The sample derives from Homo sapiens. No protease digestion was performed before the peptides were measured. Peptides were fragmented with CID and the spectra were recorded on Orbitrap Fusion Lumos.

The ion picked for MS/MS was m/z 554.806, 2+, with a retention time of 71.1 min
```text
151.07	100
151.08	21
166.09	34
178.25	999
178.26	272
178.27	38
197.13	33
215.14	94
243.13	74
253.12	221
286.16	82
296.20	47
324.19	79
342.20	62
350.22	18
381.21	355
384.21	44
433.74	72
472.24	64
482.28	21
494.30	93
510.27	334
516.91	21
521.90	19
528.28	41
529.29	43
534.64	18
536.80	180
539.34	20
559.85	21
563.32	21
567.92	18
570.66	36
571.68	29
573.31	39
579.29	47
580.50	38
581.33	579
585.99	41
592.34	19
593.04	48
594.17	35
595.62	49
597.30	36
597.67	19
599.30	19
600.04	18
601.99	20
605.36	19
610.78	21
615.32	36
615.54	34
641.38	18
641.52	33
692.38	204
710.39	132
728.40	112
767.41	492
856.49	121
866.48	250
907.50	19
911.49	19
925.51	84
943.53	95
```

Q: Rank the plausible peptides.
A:
1. EIVWSIKSF	0.99

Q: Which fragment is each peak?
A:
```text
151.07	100 [?]
151.08	21 [?]
166.09	34 [y(1)]
178.25	999 [?]
178.26	272 [?]
178.27	38 [?]
197.13	33 [?]
215.14	94 [a(2)]
243.13	74 [b(2)]
253.12	221 [y(2)]
286.16	82 [int(VW)]
296.20	47 [?]
324.19	79 [b(3)-H2O]
342.20	62 [b(3)]
350.22	18 [?]
381.21	355 [y(3)]
384.21	44 [y(6)(2+)]
433.74	72 [y(7)(2+)]
472.24	64 [?]
482.28	21 [?]
494.30	93 [y(4)]
510.27	334 [b(4)-H2O]
516.91	21 [?]
521.90	19 [?]
528.28	41 [b(4)]
529.29	43 [?]
534.64	18 [?]
536.80	180 [?]
539.34	20 [?]
559.85	21 [?]
563.32	21 [y(5)-H2O]
567.92	18 [?]
570.66	36 [?]
571.68	29 [?]
573.31	39 [?]
579.29	47 [?]
580.50	38 [?]
581.33	579 [y(5)]
585.99	41 [?]
592.34	19 [?]
593.04	48 [?]
594.17	35 [?]
595.62	49 [?]
597.30	36 [b(5)-H2O]
597.67	19 [?]
599.30	19 [?]
600.04	18 [?]
601.99	20 [?]
605.36	19 [?]
610.78	21 [?]
615.32	36 [b(5)]
615.54	34 [?]
641.38	18 [?]
641.52	33 [?]
692.38	204 [?]
710.39	132 [b(6)-H2O]
728.40	112 [b(6)]
767.41	492 [y(6)]
856.49	121 [b(7)]
866.48	250 [y(7)]
907.50	19 [?]
911.49	19 [?]
925.51	84 [b(8)-H2O]
943.53	95 [b(8)]
```